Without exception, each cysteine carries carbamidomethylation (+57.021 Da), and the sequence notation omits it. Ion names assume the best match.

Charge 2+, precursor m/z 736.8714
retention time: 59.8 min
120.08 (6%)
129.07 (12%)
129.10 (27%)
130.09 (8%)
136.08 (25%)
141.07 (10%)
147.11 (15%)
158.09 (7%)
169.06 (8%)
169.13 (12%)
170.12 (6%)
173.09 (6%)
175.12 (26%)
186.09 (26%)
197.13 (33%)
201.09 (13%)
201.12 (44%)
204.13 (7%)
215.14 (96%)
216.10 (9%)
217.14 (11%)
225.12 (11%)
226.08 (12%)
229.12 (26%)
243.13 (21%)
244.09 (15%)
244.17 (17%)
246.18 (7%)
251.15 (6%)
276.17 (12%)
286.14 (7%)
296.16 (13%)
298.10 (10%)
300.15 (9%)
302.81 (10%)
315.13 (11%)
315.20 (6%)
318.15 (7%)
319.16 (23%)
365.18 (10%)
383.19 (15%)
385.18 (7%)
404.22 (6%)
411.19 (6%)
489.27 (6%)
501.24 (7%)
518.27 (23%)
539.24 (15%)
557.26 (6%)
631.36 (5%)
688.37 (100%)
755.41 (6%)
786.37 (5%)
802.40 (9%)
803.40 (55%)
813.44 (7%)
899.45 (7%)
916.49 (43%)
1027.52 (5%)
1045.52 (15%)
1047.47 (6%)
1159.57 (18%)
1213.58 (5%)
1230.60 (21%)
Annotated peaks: y(1)+ +R 175.12, y(2)+ +T 276.17, y(3)+ +Q 404.22, y(4)+ +N 518.27, y(5)+ +L 631.36, y(6)+ +G 688.37, y(7)+ +D 803.40, y(8)+ +L 916.49, y(9)+ +E 1045.52, y(10)+ +N 1159.57, y(11)+ +A 1230.60, b(2)+ +EI 243.13, b(5)+ +ANE 557.26, y(1)-NH3+ 158.09, y(4)-NH3+ 501.24, y(7)-NH3+ 786.37, y(8)-NH3+ 899.45, y(9)-H2O+ 1027.52, y(11)-NH3+ 1213.58, b(2)-H2O+ 225.12, b(3)-H2O+ 296.16, b(4)-NH3+ 411.19, b(5)-H2O+ 539.24, a(2)+ 215.14, int AN 186.09, int LD-CO 201.12, int NE-CO 216.10, int NE-H2O 226.08, int LD 229.12, int NE 244.09, int ANE 315.13
Peptide: EIANELDGLNQTR
Assignment confidence: 0.99
Could also be: none
Molecular formula: C60H101N19O24; Precursor mass error: +1.1 ppm; Cleavages seen: 11 of 12; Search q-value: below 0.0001; Source protein: Single-stranded-DNA-specific exonuclease RecJ (recJ, B4F0M8); Measured neutral mass: 1471.728 Da; Order not fixed by the main ion series: E1-I2

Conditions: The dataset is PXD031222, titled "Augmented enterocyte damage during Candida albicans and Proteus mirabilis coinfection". Species listed for the study: Candida albicans and Proteus mirabilis HI4320. Sample details: strain: HI4320; medium: KBM cell culture medium; treatment: none (unconditioned medium); time: 5 h. The peptides result from digestion with trypsin. These spectra were measured on Q Exactive HF.